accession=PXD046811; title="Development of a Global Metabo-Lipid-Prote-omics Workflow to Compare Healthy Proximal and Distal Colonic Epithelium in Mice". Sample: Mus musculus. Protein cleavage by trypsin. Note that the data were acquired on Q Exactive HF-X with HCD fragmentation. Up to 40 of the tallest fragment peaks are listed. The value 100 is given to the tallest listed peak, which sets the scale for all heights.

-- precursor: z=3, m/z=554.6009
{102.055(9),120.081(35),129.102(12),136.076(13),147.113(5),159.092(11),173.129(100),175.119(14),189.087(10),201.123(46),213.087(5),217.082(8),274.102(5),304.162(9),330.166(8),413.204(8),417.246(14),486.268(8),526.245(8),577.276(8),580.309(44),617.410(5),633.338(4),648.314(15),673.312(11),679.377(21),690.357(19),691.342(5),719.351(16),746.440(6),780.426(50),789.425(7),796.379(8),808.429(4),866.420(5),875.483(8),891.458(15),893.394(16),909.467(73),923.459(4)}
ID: LSHAVGC[+57.0215]AFAAC[+57.0215]LER
Certainty: secure, 99%
Mods: carbamidomethylation on C7 and carbamidomethylation on C12
Elemental formula: C70H112N22O21S2
Calculated monoisotopic mass: 1660.7814 Da
Precursor neutral mass: 1660.781 Da
Annotation:
175.119	y1
304.162	y2
417.246	y3
577.276	y4
648.314	y5
719.351	y6
866.420	y7
201.123	b2
796.379	b8
173.129	a2
102.055	imm. E
120.081	imm. F